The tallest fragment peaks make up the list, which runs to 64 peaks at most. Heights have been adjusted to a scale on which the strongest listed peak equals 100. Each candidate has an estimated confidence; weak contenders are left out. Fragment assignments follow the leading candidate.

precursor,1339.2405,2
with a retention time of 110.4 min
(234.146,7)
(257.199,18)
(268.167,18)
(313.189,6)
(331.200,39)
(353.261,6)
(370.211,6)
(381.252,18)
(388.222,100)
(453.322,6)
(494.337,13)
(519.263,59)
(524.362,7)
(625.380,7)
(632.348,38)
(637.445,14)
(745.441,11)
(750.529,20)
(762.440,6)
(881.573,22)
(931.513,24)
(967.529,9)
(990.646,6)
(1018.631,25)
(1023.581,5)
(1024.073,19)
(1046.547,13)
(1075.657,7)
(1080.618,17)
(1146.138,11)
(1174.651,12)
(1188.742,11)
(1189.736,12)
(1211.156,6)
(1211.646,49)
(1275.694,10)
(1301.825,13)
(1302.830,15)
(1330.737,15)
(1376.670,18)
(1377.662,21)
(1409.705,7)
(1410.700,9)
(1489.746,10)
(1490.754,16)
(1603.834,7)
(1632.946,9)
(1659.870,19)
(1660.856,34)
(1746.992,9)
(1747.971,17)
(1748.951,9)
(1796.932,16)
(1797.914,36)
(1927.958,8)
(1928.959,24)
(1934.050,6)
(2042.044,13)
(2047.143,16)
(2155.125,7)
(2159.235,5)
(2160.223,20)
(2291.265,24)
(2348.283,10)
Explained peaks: 234.146 y2+ +SK, 331.200 y3+ +P, 388.222 y4+ +G, 519.263 y5+ +M, 632.348 y6+ +L, 745.441 y7+ +L, 931.513 y8+ +W, 1046.547 y9+ +D, 1376.670 y13+, 1489.746 y14+ +L, 1659.870 y16+ +GL, 1796.932 y17+ +H, 1927.958 y18+ +M, 1211.156 y23++, 257.199 b2+ +KK, 453.322 b4+ +PV, 524.362 b5+ +A, 637.445 b6+ +L, 750.529 b7+ +L, 881.573 b8+ +M, 1018.631 b9+ +H, 1075.657 b10+ +G, 1188.742 b11+ +L, 1301.825 b12+ +L, 1746.992 b17+, 1023.581 b19++ +WL, 2159.235 b20+ +L, 313.189 y3-H2O+, 370.211 y4-H2O+, 1330.737 parent-NH3++, 268.167 internal PVA, 381.252 internal PVAL, 494.337 internal PVALL, 625.380 internal PVALLM, 1189.736 b11+ isotope, 1302.830 b12+ isotope, 1377.662 y13+ isotope, 1490.754 y14+ isotope
Top hit: KKPVALLMHGLLGSADDWLLMGPSK
Assignment confidence: confident
Modified residues: none | Theoretical neutral mass: 2676.4495 Da | Mass error: +6.3 ppm | From protein: Egg-specific protein (693022, Q17219) | Species: Bombyx mori | Neutral mass: 2676.466 Da

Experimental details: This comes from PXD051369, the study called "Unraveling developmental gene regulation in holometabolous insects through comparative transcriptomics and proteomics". Sample source (organism): Bombyx mori. Conditions of this sample: material: whole animal; time: egg, freshly laid (white); stage: egg. Cleavage enzyme: trypsin. MS instrument: Orbitrap Exploris 480 | fragmentation: HCD.